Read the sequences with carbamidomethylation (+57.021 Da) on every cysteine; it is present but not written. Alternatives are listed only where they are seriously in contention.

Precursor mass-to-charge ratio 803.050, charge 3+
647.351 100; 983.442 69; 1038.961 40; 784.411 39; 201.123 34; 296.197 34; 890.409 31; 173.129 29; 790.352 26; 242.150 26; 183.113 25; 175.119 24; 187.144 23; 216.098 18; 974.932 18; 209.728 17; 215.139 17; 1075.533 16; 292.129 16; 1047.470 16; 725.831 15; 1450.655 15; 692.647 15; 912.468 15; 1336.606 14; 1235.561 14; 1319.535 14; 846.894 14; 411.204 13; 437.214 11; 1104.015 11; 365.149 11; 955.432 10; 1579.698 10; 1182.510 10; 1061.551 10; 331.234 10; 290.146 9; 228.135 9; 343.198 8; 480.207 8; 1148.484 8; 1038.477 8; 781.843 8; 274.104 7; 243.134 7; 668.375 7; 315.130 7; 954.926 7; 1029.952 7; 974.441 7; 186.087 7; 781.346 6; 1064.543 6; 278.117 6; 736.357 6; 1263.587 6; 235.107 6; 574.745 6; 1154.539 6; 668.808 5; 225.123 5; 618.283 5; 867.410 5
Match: VTLQGESLENTCYQHPLFDR
Estimated probability: 99%
Also possible: -
Formula: C104H159N29O35S; Calculated monoisotopic mass: 2406.1274 Da; Backbone bonds with an ion: 18 of 19; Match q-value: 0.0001; Measured neutral mass: 2406.128 Da; Order not shown by the fragments: P16-L17
Annotated peaks: [(173.13, "a2"), (175.12, "y1"), (183.11, "b2-H2O"), (186.09, "QG internal"), (187.14, "TL-CO internal"), (201.12, "b2"), (215.14, "TL internal"), (216.10, "NT internal"), (225.12, "LE-H2O internal"), (242.15, "LQ internal"), (243.13, "LE internal"), (274.10, "GES internal"), (290.15, "y2"), (292.13, "YQ internal"), (296.20, "b3-H2O"), (315.13, "QGE internal"), (343.20, "TLQ internal"), (437.21, "y3"), (618.28, "y9^2+"), (647.35, "y5"), (668.81, "y10^2+"), (725.83, "y11^2+"), (781.35, "y12-H2O^2+"), (781.84, "y12-NH3^2+"), (784.41, "y6"), (790.35, "y12^2+"), (846.89, "y13^2+"), (890.41, "y14^2+"), (912.47, "y7"), (954.93, "y15^2+"), (955.43, "y15^2+ 13C"), (974.44, "y16-H2O^2+"), (974.93, "y16-NH3^2+"), (983.44, "y16^2+"), (1038.96, "y17-NH3^2+"), (1047.47, "y17^2+"), (1075.53, "y8"), (1104.02, "y18^2+"), (1154.54, "y19^2+"), (1235.56, "y9"), (1336.61, "y10"), (1450.66, "y11"), (1579.70, "y12")]

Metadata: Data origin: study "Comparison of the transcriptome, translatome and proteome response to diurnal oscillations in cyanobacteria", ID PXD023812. Sample organism: Synechocystis sp. PCC 6803 substr. GT-I. Sample conditions: strain: PCC 6803 substrain GT-I; material: cells; medium: BG-11; setting: turbidostat photobioreactor, artificial day-night light regime, 7% CO2. Proteolytic enzyme: trypsin. The instrument in this experiment was Q Exactive HF; ions were fragmented by HCD.